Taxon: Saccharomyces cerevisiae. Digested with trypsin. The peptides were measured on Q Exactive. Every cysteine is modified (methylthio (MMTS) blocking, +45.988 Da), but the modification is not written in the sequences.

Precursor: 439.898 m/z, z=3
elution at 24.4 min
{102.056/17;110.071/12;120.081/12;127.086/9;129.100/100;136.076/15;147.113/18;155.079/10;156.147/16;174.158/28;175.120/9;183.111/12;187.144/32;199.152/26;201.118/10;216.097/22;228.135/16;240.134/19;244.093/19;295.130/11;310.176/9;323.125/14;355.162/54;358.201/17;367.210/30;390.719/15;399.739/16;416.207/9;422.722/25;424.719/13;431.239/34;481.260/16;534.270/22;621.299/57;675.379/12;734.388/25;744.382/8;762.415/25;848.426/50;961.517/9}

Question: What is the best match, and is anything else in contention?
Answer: NELINLSSHYK
Estimated confidence: confident, 99%

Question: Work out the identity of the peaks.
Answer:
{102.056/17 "immonium E";110.071/12 "immonium H";120.081/12 "n/a";127.086/9 "n/a";129.100/100 "n/a";136.076/15 "immonium Y";147.113/18 "y1";155.079/10 "n/a";156.147/16 "n/a";174.158/28 "n/a";175.120/9 "n/a";183.111/12 "n/a";187.144/32 "n/a";199.152/26 "n/a";201.118/10 "n/a";216.097/22 "a2";228.135/16 "n/a";240.134/19 "n/a";244.093/19 "b2";295.130/11 "n/a";310.176/9 "y2";323.125/14 "n/a";355.162/54 "n/a";358.201/17 "n/a";367.210/30 "n/a";390.719/15 "n/a";399.739/16 "n/a";416.207/9 "y7-NH3^2";422.722/25 "n/a";424.719/13 "y7^2";431.239/34 "n/a";481.260/16 "y8^2";534.270/22 "y4";621.299/57 "y5";675.379/12 "n/a";734.388/25 "y6";744.382/8 "n/a";762.415/25 "n/a";848.426/50 "y7";961.517/9 "y8"}